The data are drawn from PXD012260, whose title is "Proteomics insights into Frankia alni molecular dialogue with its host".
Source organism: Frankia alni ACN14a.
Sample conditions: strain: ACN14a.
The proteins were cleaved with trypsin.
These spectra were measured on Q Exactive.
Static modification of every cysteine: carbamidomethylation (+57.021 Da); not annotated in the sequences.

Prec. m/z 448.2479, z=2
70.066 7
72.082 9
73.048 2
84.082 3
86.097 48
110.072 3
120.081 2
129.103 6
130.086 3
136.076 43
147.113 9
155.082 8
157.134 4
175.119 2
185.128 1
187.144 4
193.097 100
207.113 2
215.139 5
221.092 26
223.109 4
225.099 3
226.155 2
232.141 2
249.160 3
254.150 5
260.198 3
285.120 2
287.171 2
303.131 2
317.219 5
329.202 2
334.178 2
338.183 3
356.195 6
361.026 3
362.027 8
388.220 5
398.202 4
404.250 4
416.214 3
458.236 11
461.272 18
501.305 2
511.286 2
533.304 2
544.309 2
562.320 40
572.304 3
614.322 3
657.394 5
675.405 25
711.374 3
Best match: GYLTGSGLK [99%]
Mods: none
Calculated mass: 894.4811 Da
Bonds covered: 7 of 8
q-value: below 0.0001
Protein: Phosphoribosylaminoimidazole-succinocarboxamide synthase (purC, Q0RB96)
Protein's organism: Frankia alni
What each peak is: imm. K-NH3 84.082 | imm. L/I 86.097 | y1-H2O+ 129.103 | y1-NH3+ 130.086 | imm. Y 136.076 | y1+ 147.113 | internal-LT-CO 187.144 | a2+ 193.097 | internal-LT 215.139 | b2+ 221.092 | y2+ 260.198 | internal-TGSG 303.131 | y3+ 317.219 | y7-H2O++ 329.202 | b3+ 334.178 | y4+ 404.250 | y5+ 461.272 | y6-H2O+ 544.309 | y6+ 562.320 | y7-H2O+ 657.394 | y7+ 675.405